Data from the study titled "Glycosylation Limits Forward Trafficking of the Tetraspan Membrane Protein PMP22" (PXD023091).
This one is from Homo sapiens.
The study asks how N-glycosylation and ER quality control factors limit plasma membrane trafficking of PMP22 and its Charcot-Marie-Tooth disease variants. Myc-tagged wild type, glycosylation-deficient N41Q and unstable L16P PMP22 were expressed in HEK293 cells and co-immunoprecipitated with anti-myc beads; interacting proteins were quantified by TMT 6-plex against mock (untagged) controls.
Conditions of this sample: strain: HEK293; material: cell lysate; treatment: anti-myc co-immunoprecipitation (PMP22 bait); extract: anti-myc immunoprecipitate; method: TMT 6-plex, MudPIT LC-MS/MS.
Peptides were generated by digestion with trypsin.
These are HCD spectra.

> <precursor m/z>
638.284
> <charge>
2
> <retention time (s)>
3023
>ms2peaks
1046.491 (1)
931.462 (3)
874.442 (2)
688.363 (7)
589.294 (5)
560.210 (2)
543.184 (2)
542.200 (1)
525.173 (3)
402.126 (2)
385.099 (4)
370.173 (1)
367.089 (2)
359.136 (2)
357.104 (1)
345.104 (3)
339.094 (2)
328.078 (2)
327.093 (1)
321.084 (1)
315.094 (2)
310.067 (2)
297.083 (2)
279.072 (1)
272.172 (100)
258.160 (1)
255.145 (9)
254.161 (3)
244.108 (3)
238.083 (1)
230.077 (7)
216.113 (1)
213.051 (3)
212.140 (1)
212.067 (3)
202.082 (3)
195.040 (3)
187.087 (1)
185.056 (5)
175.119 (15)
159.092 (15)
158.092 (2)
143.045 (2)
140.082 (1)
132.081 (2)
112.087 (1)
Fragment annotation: 112.087 = Imm-R-NH3, 158.092 = y1-NH3, 159.092 = Imm-W, 175.119 = y1, 202.082 = a2, 212.067 = b2-H2O, 213.051 = b2-NH3, 216.113 = internal-GW-CO, 230.077 = b2, 244.108 = internal-GW, 254.161 = y2-H2O, 255.145 = y2-NH3, 272.172 = y2, 327.093 = b3-H2O, 328.078 = b3-NH3, 345.104 = b3, 359.136 = internal-DGW, 370.173 = y3-NH3, 385.099 = b4-NH3, 402.126 = b4, 688.363 = y6, 874.442 = y7, 931.462 = y8, 1046.491 = y9
Proposed peptide: DNDGWLTSDPR (99%)
Formula: C53H78N16O21; Explained intensity: 82%; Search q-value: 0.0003; Observed mass: 1274.553 Da; Order not fixed by the main ion series: D1-N2, L6-D9